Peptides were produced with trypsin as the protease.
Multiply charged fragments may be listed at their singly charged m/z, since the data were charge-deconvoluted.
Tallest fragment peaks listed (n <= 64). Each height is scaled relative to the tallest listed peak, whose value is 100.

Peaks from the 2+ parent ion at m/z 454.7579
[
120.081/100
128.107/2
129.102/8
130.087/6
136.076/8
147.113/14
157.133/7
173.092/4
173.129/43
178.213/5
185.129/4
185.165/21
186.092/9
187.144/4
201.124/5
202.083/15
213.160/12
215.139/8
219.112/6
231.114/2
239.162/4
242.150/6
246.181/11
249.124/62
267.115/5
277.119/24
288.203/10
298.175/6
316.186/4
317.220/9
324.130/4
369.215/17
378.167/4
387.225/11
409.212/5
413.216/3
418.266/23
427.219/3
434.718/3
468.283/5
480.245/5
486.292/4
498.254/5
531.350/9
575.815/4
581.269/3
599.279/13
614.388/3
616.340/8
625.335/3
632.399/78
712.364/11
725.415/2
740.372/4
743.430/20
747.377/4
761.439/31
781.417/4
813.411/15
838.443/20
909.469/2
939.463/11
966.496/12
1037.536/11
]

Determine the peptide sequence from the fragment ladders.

The precursor at m/z 454.7579, charge 2+, has a neutral mass of 907.501 Da.

Reading from the C-terminal end, the y series starts at water plus a proton (19.018):
y1 147.113: +128.095 = K
y2 246.181: +99.068 = V
y3 317.220: +71.039 = A
y4 418.266: +101.046 = T
y5 531.350: +113.084 = L/I
y6 632.399: +101.049 = T
y7 761.439: +129.040 = E
Spacing between the final y ion and MH+: 147.07 = F

The b ions, taken from the N-terminus, build up from a proton (1.007):
b2 277.119: +276.112 = possibly E + F
b3 378.167: +101.048 = T

Spectrum assigned to FETLTAVK (calc. 907.501 Da). The masses do not tell L from I, so that choice is not read from the ladders.

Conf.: confident
Peaks accounted for: 120.081 imm(F); 632.399 y6; 249.124 a2; 761.439 y7; 277.119 b2; 418.266 y4; 743.430 y7-H2O; 147.113 y1; 387.225 internal TLTA; 246.181 y2; 531.350 y5; 317.220 y3; 215.139 internal TL; 129.102 y1-H2O; 298.175 internal TLT-H2O; 130.087 y1-NH3; 201.124 y4-NH3++; 316.186 internal TLT; 173.092 internal TA; 187.144 internal TL-CO; 378.167 b3; 614.388 y6-H2O